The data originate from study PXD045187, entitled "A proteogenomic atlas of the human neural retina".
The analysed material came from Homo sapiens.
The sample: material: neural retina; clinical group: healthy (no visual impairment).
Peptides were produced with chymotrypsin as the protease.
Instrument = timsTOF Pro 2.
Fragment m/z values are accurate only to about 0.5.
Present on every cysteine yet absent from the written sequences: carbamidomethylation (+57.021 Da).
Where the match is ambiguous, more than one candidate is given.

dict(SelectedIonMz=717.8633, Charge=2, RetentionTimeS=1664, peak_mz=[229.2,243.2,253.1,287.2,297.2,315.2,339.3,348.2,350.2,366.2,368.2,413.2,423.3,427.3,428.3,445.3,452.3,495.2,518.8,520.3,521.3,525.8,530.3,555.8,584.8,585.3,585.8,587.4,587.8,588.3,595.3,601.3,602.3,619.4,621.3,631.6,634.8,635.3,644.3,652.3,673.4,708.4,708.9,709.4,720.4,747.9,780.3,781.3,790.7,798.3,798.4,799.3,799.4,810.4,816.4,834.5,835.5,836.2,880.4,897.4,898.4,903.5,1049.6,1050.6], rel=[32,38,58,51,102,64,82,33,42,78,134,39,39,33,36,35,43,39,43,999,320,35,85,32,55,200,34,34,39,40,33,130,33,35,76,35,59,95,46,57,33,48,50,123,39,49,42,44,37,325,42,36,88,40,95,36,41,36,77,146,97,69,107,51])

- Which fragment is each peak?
  y4	520.3
b8-H2O	798.3
y4 M+1	521.3
b9-H2O	897.4
b4-H2O	368.2
b6	601.3
y9	1049.6
b3-H2O	297.2
b8	816.4
b3	315.2
y9 M+1	1050.6
a3	287.2
y3	423.3
y6	720.4
y7	834.5
y5	619.4

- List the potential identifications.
    (+42.01)-ANSANTNTVPKLY (firm)

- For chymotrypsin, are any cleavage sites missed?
  1, on the C-terminal side of L12.

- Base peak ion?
  m/z 520.3 is assigned as y4, that is, the last 4 residues (PKLY), charge 1+.